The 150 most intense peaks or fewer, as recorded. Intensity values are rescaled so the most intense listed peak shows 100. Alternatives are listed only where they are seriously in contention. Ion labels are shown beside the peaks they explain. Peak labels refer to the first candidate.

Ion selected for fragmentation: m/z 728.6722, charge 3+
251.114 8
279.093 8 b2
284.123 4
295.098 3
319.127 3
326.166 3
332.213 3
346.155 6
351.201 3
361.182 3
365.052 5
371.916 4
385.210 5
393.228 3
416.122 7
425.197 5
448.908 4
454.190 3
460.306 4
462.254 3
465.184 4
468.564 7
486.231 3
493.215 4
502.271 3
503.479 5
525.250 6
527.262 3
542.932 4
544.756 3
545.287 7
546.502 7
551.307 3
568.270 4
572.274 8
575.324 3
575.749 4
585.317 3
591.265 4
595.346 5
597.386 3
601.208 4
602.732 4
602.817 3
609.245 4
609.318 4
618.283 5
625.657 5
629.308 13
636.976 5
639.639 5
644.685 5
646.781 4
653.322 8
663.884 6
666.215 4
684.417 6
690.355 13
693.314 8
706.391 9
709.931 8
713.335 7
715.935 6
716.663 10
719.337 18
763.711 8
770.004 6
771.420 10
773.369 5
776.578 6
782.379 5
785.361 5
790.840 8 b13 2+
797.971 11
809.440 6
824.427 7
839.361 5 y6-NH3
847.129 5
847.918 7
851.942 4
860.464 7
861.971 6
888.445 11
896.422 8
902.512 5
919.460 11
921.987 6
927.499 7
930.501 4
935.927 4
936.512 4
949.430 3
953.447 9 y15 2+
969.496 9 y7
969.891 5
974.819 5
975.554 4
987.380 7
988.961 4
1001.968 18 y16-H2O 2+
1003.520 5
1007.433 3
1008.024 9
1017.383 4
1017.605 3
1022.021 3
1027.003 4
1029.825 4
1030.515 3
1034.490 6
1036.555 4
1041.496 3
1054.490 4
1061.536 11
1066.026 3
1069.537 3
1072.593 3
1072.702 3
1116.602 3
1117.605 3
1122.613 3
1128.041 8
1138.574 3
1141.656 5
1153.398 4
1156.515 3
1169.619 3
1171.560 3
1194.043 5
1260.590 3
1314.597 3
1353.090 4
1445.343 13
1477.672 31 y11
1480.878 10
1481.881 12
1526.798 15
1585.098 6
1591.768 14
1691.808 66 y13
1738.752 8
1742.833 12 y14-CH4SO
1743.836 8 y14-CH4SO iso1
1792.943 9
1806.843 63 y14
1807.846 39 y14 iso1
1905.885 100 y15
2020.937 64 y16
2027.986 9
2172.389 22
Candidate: YDVDTLDM(+15.99)VFLDHWKDR
Conf.: very likely
Theoretical neutral mass: 2182.9994 Da | Matched intensity: 36% | Source protein: Catechol O-methyltransferase (COMT, P21964) | Protein's organism: Homo sapiens | Neutral mass: 2182.995 Da | Order taken from the database: T5-L6, D7-F10, L11-H13, W14-R17

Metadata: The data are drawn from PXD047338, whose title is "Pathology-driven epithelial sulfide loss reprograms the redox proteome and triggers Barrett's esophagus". This one is from Homo sapiens. Experimental condition: material: esophageal biopsy. Protease for the digest: trypsin. Recorded on timsTOF Pro 2.